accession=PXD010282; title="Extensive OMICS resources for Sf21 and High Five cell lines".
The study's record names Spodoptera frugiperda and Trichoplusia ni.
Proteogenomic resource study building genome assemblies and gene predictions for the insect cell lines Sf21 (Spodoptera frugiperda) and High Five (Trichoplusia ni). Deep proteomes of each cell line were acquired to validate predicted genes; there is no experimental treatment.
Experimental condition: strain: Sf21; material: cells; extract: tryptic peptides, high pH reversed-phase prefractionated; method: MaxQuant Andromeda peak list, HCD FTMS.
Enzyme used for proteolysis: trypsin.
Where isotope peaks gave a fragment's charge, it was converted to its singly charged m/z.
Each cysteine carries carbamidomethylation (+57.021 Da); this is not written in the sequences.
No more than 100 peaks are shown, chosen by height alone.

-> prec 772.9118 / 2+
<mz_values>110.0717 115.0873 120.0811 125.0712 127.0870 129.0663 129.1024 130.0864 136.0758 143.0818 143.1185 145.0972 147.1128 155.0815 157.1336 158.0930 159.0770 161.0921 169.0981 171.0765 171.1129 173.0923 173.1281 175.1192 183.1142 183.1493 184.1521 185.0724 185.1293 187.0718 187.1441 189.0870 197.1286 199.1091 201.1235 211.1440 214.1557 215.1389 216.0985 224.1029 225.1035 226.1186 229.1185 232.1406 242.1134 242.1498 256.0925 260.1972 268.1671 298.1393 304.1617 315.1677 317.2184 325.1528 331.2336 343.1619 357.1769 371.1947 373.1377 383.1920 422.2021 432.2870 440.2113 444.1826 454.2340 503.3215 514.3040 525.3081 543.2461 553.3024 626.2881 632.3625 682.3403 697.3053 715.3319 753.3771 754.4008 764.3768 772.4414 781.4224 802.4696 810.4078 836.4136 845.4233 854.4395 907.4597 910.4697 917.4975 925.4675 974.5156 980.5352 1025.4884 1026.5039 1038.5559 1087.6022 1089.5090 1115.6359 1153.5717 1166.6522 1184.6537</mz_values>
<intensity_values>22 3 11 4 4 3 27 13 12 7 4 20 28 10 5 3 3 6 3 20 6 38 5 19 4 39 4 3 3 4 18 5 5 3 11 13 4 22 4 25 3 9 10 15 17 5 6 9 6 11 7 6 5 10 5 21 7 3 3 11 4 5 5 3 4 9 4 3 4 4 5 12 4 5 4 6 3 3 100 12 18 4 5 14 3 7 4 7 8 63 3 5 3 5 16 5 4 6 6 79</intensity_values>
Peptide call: ATSTPIGDGIEATAIK (confidence 99%)
Chemical formula: C66H113N17O25; Calculated monoisotopic mass: 1543.8094 Da; Observed mass: 1543.809 Da; Residues the ladder does not order: A1-T2, S3-T4, G9-I10
Fragment annotation: 147.1128 = y1; 260.1972 = y2; 331.2336 = y3; 432.2870 = y4; 503.3215 = y5; 632.3625 = y6; 802.4696 = y8; 917.4975 = y9; 974.5156 = y10; 1087.6022 = y11; 1184.6537 = y12; 173.0923 = b2; 129.1024 = y1-H2O; 130.0864 = y1-NH3; 1166.6522 = y12-H2O; 155.0815 = b2-H2O; 242.1134 = b3-H2O; 343.1619 = b4-H2O; 440.2113 = b5-H2O; 553.3024 = b6-H2O; 145.0972 = a2; 268.1671 = int(PIG); 371.1947 = int(GIEA); 383.1920 = int(PIGD)